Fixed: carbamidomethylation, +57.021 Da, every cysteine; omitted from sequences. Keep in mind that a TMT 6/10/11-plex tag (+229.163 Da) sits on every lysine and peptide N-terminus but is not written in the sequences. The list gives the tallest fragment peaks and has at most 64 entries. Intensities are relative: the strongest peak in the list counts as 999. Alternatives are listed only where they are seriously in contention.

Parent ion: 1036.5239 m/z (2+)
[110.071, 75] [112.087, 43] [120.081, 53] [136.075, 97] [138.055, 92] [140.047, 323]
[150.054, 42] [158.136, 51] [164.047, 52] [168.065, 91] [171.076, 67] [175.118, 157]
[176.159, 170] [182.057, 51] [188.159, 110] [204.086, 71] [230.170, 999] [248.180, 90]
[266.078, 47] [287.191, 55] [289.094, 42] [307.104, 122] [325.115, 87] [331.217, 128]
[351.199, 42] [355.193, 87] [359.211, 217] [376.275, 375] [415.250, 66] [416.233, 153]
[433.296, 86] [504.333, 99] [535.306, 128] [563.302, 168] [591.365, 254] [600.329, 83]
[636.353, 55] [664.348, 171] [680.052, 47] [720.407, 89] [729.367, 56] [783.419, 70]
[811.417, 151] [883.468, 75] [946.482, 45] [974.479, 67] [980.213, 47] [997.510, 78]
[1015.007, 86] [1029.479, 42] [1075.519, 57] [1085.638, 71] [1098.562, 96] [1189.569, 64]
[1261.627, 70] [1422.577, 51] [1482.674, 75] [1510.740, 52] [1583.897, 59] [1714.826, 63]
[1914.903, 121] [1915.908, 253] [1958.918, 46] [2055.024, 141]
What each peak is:
376.28 y1
504.33 y2
591.37 y3
720.41 y4
883.47 y5
997.51 y6
1098.56 y7
1261.63 y8
359.21 b1
416.23 b2
563.30 b3
664.35 b4
811.42 b5
974.48 b6
1075.52 b7
1189.57 b8
331.22 a1
535.31 a3
636.35 a4
783.42 a5
946.48 a6
120.08 imm. F
136.08 imm. Y
230.17 whole tag
Call: EGFTFYTNYESQK
Match probability: 0.99
Modifications: only the fixed ones
Formula: C90[13C]8H140N18[15N]2O29
Calculated mass: 2071.0304 Da
Precursor mass error: +1.4 ppm
Matched intensity: 52%
Observed mass: 2071.033 Da

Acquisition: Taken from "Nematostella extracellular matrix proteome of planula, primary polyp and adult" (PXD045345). organism=Nematostella vectensis. Experimental condition: material: decellularized mesoglea (extracellular matrix). Digestion enzyme: trypsin. The experiment used Q Exactive as its mass spectrometer.